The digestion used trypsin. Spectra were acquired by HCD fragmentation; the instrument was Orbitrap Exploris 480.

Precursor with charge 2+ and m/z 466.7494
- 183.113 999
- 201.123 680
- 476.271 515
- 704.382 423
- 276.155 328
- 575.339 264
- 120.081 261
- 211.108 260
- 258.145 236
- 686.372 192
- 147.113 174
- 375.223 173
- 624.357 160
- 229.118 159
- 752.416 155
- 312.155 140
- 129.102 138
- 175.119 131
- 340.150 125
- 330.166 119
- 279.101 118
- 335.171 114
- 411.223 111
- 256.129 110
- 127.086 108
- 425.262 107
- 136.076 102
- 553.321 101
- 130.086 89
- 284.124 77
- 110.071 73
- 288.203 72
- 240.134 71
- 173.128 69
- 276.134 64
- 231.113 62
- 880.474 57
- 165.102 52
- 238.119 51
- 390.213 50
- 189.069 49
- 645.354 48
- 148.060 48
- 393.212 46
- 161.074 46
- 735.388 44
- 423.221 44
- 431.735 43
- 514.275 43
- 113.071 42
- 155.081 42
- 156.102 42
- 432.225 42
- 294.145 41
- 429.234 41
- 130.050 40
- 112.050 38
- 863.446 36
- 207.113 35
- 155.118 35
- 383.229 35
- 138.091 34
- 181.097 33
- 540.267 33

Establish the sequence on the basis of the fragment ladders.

The precursor m/z of 466.7494 at charge 2+ translates to a neutral mass of 931.484 Da.

y ladder, read from the C-terminal end, beginning with water plus a proton (19.018):
y1 147.113: +128.095 = K
y2 276.155: +129.042 = E
y3 375.223: +99.068 = V
y4 476.271: +101.048 = T
y5 575.339: +99.068 = V
y6 704.382: +129.043 = E
MH+ minus the last y ion: 228.11 = tentatively D + L/I, or E + V, or M + P, order unknown

The steps fix (228.11 Da)EVTVEK, where a mass stands for residues that they leave open.

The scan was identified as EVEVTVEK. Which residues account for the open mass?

- EV: calculated 228.111, observed 228.11
Its calculated mass is 931.486 Da, and the precursor gives 931.484.

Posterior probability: 99%
Peak annotations:
mz,ion
129.102,y1-H2O
130.086,y1-NH3
147.113,y1
201.123,a2
211.108,b2-H2O
229.118,b2
258.145,y2-H2O
276.155,y2
330.166,a3
340.150,b3-H2O
375.223,y3
429.234,int(VEVT)
476.271,y4
540.267,b5-H2O
575.339,y5
686.372,y6-H2O
704.382,y6